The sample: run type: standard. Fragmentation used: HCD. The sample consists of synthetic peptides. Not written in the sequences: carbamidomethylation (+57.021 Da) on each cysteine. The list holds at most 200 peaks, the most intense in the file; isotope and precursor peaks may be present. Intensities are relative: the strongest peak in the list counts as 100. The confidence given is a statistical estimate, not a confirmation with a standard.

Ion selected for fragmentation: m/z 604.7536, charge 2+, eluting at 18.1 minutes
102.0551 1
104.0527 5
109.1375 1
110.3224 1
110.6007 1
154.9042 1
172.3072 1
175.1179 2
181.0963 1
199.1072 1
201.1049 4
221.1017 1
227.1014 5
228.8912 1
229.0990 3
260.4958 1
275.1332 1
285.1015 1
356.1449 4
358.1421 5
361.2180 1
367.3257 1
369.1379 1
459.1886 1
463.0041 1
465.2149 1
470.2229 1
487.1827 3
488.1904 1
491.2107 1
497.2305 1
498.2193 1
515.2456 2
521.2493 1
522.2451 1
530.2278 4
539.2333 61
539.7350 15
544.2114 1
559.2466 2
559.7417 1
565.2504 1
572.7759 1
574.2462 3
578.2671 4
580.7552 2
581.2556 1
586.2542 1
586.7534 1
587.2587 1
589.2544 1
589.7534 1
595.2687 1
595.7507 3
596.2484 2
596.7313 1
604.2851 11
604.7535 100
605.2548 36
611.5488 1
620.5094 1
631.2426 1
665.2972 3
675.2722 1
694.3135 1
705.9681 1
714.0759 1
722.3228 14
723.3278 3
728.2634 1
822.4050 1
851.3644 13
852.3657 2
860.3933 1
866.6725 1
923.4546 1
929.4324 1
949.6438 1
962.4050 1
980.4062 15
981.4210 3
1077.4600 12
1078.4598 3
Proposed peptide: MPEEGSGCSVR (0.99)
Modifications: only the fixed ones | Theoretical neutral mass: 1207.4962 Da | Precursor error: -2.9 ppm | Share of listed intensity explained: 85% | Stretches of unproven order: S9-V10
Assigned peaks: y1 (175.1179), y3 (361.2180), y4 (521.2493), y5 (578.2671), y6 (665.2972), y7 (722.3228), y8 (851.3644), y9 (980.4062), y10 (1077.4600), y10^2 (539.2333), b2 (229.0990), b3 (358.1421), b4 (487.1827), b5 (544.2114), b6 (631.2426), y9-H2O (962.4050), y10-H2O^2 (530.2278), a2 (201.1049), a4 (459.1886), precursor-H2O^2 (595.7507), precursor^2 (604.7535), internal PE-CO (199.1072), internal PE (227.1014), internal PEE (356.1449), imm E (102.0551), imm M (104.0527), b4 M+1 (488.1904), y10^2 M+1 (539.7350), precursor-H2O^2 M+1 (596.2484), precursor^2 M+1 (605.2548), y7 M+1 (723.3278), y8 M+1 (852.3657), y10 M+1 (1078.4598)